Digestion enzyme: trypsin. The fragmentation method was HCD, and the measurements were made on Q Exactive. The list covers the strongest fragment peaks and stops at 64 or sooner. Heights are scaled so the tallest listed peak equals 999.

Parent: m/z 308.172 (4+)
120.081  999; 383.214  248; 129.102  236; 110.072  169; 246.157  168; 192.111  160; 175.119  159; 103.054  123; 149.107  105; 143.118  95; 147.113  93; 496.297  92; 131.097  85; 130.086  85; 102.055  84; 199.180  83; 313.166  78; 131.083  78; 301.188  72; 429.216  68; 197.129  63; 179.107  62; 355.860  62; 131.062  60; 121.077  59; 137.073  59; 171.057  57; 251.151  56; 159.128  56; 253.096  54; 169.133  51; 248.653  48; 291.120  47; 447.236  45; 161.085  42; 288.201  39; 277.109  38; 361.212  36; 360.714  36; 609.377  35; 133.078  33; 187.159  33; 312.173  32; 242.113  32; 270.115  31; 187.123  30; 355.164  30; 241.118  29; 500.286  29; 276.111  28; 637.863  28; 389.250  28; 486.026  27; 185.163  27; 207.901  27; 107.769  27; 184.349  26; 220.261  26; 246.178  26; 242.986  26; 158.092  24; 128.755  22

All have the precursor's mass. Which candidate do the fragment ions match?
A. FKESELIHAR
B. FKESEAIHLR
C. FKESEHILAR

A, i.e. FKESELIHAR.

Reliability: very strong
Identified fragments: 102.055: Imm-E, 110.072: Imm-H, 120.081: Imm-F, 158.092: y1-NH3, 175.119: y1, 192.111: y3^2, 246.157: y2, 248.653: y4^2, 251.151: int IH, 360.714: y6-H2O^2, 383.214: y3, 496.297: y4, 609.377: y5